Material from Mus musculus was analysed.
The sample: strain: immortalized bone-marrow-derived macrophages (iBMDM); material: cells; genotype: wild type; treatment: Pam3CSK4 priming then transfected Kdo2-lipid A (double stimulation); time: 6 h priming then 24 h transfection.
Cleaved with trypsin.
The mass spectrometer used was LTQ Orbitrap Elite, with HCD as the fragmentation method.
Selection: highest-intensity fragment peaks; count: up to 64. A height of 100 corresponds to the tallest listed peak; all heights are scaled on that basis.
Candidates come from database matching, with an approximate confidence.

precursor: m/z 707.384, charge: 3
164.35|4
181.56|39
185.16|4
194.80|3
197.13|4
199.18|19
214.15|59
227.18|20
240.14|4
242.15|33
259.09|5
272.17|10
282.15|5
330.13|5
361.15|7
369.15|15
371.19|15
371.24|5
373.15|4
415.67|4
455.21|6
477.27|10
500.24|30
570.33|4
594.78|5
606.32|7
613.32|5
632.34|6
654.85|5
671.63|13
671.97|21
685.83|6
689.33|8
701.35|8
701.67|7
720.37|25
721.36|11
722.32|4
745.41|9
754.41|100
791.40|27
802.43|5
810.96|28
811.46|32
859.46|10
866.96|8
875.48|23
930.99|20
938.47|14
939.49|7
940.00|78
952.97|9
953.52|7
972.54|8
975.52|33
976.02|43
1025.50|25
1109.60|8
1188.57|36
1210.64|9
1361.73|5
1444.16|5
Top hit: [+57.0215]-LAEELPSLTHLNLSGNNLK, probability 0.85; something unlisted, probability 0.15
Cleavages seen: 12 of 18; From protein: Acidic leucine-rich nuclear phosphoprotein 32 family member B (Anp32b, Q9EST5); Position in protein: 83-101; Organism: Mus musculus; Residues the ladder does not order: P6-L8, S14-N17, L18-K19
Assignments:
164.35|4 = unknown
181.56|39 = unknown
185.16|4 = unknown
194.80|3 = unknown
197.13|4 = unknown
199.18|19 = unknown
214.15|59 = a2
227.18|20 = unknown
240.14|4 = unknown
242.15|33 = b2
259.09|5 = internal EE
272.17|10 = unknown
282.15|5 = unknown
330.13|5 = internal AEE
361.15|7 = unknown
369.15|15 = unknown
371.19|15 = b3
371.24|5 = unknown
373.15|4 = internal SGNN
415.67|4 = unknown
455.21|6 = unknown
477.27|10 = unknown
500.24|30 = b4
570.33|4 = unknown
594.78|5 = unknown
606.32|7 = unknown
613.32|5 = b5
632.34|6 = y6
654.85|5 = unknown
671.63|13 = unknown
671.97|21 = unknown
685.83|6 = unknown
689.33|8 = unknown
701.35|8 = unknown
701.67|7 = unknown
720.37|25 = unknown
721.36|11 = unknown
722.32|4 = unknown
745.41|9 = y7
754.41|100 = y14++
791.40|27 = unknown
802.43|5 = unknown
810.96|28 = y15++
811.46|32 = y15++ M+1
859.46|10 = y8
866.96|8 = y16-NH3++
875.48|23 = y16++
930.99|20 = b17++
938.47|14 = unknown
939.49|7 = unknown
940.00|78 = y17++
952.97|9 = unknown
953.52|7 = unknown
972.54|8 = y9
975.52|33 = y18++
976.02|43 = y18++ M+1
1025.50|25 = unknown
1109.60|8 = y10
1188.57|36 = unknown
1210.64|9 = y11
1361.73|5 = unknown
1444.16|5 = unknown